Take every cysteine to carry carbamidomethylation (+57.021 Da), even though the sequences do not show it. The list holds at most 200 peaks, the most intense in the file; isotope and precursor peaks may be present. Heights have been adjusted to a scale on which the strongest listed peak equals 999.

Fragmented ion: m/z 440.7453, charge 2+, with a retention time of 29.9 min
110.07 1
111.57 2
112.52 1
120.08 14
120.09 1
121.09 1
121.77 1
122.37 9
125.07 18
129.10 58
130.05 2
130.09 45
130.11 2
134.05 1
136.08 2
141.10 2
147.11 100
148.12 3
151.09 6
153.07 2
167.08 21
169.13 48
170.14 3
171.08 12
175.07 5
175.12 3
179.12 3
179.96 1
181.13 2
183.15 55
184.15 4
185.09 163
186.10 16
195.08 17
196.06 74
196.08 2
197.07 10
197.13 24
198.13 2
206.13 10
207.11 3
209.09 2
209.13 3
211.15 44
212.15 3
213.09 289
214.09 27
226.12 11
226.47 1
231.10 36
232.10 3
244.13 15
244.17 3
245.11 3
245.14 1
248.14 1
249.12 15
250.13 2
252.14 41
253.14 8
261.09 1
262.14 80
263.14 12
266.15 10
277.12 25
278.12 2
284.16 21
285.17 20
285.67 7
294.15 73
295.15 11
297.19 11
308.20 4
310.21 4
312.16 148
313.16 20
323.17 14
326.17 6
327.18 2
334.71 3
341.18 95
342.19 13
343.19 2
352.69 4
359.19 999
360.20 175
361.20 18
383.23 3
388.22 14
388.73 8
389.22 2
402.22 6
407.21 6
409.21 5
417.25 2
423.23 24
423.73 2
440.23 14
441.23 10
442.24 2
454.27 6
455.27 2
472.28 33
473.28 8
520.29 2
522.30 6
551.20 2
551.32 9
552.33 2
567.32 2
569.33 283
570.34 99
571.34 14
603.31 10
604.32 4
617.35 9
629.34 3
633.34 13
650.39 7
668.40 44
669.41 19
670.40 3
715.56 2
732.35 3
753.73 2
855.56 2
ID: DPVPIPDK 0.99
Monoisotopic mass: 879.4702 Da
Mass error: +6.7 ppm
Explained intensity: 86%
Backbone bonds with an ion: 7 of 7
Source protein: Sin3 histone deacetylase corepressor complex component SDS3 (SUDS3, Q9H7L9)
Location: 191-198
Species: Homo sapiens
Measured neutral mass: 879.476 Da
Residues whose order the peaks leave open: none
Fragment ions: 129.10 y1-H2O | 130.09 y1-NH3 | 130.11 y1-H2O isotope | 147.11 y1 | 148.12 y1 isotope | 169.13 int. PV-CO | 170.14 int. PV-CO isotope | 183.15 int. PI-CO | 184.15 int. PI-CO isotope | 185.09 a2 | 186.10 a2 isotope | 195.08 b2-H2O | 196.08 b2-H2O isotope | 197.13 int. PV | 198.13 int. PV isotope | 211.15 int. PI | 212.15 int. PI isotope | 213.09 b2 | 214.09 b2 isotope | 244.13 y2-H2O | 245.11 y2-NH3 | 245.14 y2-H2O isotope | 262.14 y2 | 263.14 y2 isotope | 284.16 a3 | 285.17 y5^2+ | 285.67 y5^2+ isotope | 294.15 b3-H2O | 295.15 b3-H2O isotope | 308.20 int. PIP | 310.21 int. VPI | 312.16 b3 | 313.16 b3 isotope | 326.17 int. IPD | 327.18 int. IPD isotope | 334.71 y6^2+ | 341.18 y3-H2O | 342.19 y3-H2O isotope | 343.19 y3-H2O 2nd isotope | 359.19 y3 | 360.20 y3 isotope | 361.20 y3 2nd isotope | 383.23 y7^2+ | 409.21 b4 | 423.23 int. PIPD | 454.27 y4-H2O | 455.27 y4-H2O isotope | 472.28 y4 | 473.28 y4 isotope | 522.30 b5 | 551.32 y5-H2O | 552.33 y5-H2O isotope | 569.33 y5 | 570.34 y5 isotope | 571.34 y5 2nd isotope | 650.39 y6-H2O | 668.40 y6 | 669.41 y6 isotope | 670.40 y6 2nd isotope

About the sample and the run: This sample is of Homo sapiens origin. The fragments were produced by HCD.